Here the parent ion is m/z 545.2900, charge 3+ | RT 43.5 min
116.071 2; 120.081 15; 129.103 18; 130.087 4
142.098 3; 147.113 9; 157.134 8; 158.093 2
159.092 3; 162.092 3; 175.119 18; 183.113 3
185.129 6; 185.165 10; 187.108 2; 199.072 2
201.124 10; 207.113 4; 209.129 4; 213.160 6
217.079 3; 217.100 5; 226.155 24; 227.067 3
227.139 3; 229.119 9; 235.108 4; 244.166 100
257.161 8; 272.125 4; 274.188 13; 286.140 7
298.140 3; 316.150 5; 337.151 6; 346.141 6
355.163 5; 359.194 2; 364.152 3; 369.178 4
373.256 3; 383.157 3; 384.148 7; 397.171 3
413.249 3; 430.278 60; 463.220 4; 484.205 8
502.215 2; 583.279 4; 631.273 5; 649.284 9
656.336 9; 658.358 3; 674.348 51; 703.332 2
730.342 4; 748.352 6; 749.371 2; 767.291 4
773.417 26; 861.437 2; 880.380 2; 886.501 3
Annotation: y1 +R 175.119 | y2 +V 274.188 | y3 +V 373.256 | y4 +G 430.278 | y6 +ED 674.348 | y7 +V 773.417 | y8 +L 886.501 | b2 +FS 235.108 | b3 +E 364.152 | b4 +V 463.220 | b6 +AD 649.284 | b7 +V 748.352 | b8 +L 861.437 | y1-NH3 158.093 | y2-NH3 257.161 | y4-NH3 413.249 | y6-H2O 656.336 | b2-H2O 217.100 | b3-H2O 346.141 | b6-H2O 631.273 | b7-H2O 730.342 | a2 207.113 | VL-CO internal 185.165 | EV-CO internal 201.124 | VL internal 213.160 | EV internal 229.119 | DGV internal 272.125 | VAD internal 286.140 | SEV-H2O internal 298.140 | SEV internal 316.150 | imm(F) 120.081
Leading candidate: FSEVADVLVEDGVVR, 90%
PTMs: none
Molecular formula: C72H116N18O25
Error: +7.5 ppm
Matched intensity: 55%
Cleavages seen: 11 of 14
Source protein: Dihydropyrimidinase (DPYS, Q14117)
Neutral mass: 1632.848 Da
Stretches of unproven order: F1-S2, A5-D6, E10-D11

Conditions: This sample is of Homo sapiens origin. The peptide ions were fragmented by HCD.